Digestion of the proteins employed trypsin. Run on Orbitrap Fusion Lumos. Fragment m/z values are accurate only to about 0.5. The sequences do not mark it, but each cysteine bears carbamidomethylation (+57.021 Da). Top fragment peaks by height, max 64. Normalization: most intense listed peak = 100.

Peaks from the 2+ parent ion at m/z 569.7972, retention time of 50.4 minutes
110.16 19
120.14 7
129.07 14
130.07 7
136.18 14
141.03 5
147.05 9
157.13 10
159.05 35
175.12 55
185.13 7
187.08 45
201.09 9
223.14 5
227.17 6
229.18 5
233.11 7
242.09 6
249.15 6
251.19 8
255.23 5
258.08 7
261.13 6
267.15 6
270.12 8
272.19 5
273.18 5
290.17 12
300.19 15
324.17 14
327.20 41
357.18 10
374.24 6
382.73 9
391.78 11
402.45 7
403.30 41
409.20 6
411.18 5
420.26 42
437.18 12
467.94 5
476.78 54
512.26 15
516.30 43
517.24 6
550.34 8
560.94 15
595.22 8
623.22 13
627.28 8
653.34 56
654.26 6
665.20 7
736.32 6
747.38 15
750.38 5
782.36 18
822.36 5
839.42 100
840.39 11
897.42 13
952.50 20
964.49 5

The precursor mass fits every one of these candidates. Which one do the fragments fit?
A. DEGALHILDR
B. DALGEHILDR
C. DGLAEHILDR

B, which is DALGEHILDR.

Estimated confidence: 0.99
Fragment assignments: imm. H at 110.16, y1-18 at 157.13, a2 at 159.05, y1 at 175.12, b2 at 187.08, y2-17 at 273.18, y2 at 290.17, b3 at 300.19, y5^2+ at 327.20, b4 at 357.18, y6-18^2+ at 382.73, y6^2+ at 391.78, y3 at 403.30, y7^2+ at 420.26, y8^2+ at 476.78, y9^2+ at 512.26, y4 at 516.30, y4 isotope at 517.24, precursor-18^2+ at 560.94, a6 at 595.22, b6 at 623.22, y5 at 653.34, y5 isotope at 654.26, b7 at 736.32, y6 at 782.36, y7-17 at 822.36, y7 at 839.42, y7 isotope at 840.39, y8 at 952.50, b9 at 964.49